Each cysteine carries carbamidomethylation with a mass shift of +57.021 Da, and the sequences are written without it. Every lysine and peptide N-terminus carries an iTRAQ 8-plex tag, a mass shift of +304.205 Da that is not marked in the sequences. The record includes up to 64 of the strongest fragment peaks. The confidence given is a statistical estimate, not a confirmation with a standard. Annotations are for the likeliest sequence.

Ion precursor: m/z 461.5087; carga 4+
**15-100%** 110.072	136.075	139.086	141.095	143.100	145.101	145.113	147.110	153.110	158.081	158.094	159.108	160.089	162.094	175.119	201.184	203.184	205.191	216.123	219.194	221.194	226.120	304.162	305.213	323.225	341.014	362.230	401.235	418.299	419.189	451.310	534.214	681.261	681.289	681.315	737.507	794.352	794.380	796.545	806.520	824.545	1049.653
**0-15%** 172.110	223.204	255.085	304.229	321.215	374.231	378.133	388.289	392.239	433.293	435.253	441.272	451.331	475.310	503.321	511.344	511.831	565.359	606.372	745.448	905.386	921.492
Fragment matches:
y_1+ +R	175.119
y_2+ +E	304.162
y_3+ +D	419.189
y_4+ +D	534.214
y_5+ +F	681.289
y_6+ +I	794.380
b_1+ +K	737.507
b_2+ +S	824.545
b_4+ +PQ	1049.653
y_1-NH3+	158.094
y_7-NH3+	905.386
b_2-H2O+	806.520
a_2+	796.545
internal FDD	378.133
intact tag	305.213
Potential peptides: {"KSPQIFDDER": "near certain, 99%"}
Mods: only the fixed ones; Molecular formula: C67[13C]14H131N21[15N]2O25; Calculated monoisotopic mass: 1842.0097 Da; Bonds covered: 8 of 9; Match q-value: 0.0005; Protein's organism: Felis catus; Residues whose order the peaks leave open: P3-Q4

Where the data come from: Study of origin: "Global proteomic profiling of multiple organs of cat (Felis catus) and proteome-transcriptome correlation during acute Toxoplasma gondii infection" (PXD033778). Source organism: Felis catus. Recorded for this sample: time: 7 days post-infection. Enzymatic digestion was performed using trypsin. Data acquired on TripleTOF 5600.